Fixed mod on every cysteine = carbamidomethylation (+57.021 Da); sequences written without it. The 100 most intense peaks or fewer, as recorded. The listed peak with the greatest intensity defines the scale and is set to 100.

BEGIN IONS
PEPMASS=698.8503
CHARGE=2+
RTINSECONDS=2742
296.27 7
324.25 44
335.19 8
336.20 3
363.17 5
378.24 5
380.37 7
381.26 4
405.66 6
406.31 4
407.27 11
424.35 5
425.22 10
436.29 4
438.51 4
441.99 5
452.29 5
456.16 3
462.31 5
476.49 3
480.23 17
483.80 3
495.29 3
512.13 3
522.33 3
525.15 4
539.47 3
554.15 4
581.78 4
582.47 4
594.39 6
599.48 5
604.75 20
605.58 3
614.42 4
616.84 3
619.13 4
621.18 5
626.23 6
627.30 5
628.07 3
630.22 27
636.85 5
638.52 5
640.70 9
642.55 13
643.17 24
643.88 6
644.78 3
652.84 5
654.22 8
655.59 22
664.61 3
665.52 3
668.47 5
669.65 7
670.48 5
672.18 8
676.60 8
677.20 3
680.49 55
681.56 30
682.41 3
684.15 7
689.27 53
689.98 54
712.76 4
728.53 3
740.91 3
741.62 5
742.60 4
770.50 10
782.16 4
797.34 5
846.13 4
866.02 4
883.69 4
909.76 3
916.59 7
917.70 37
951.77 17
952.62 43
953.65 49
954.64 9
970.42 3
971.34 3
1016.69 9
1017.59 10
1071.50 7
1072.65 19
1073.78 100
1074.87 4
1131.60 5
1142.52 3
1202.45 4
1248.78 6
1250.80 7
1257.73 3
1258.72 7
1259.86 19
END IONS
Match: HWGVFTSSDNLK(+6.02), 99%
Modified residues: a heavy SILAC label on K12
Elemental formula: C57[13C]6H91N17O19
Monoisotopic mass: 1395.6878 Da
Error: -1.3 ppm
Matched intensity: 33%
Cleavages seen: 10 of 11
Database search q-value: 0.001
Residues the ladder does not order: L11-K12
Interpreted peaks:
  296.27 a2
  324.25 b2
  380.37 y3
  462.31 b4-H2O
  480.23 b4
  495.29 y4
  582.47 y5
  599.48 a5
  689.98 precursor-H2O++
  728.53 b6
  770.50 y7
  917.70 y8
  1016.69 y9
  1017.59 b9
  1073.78 y10
  1074.87 y10 isotope
  1131.60 b10
  1259.86 y11

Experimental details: In terms of species, the sample is from Saccharomyces cerevisiae. Recorded for this sample: material: mother cells; treatment: alpha-factor synchronization; time: one cell cycle after G1 release; fraction: fraction 13. Cleavage enzyme: trypsin. The instrument used was LTQ Orbitrap. Fragment tolerance: 0.5 m/z.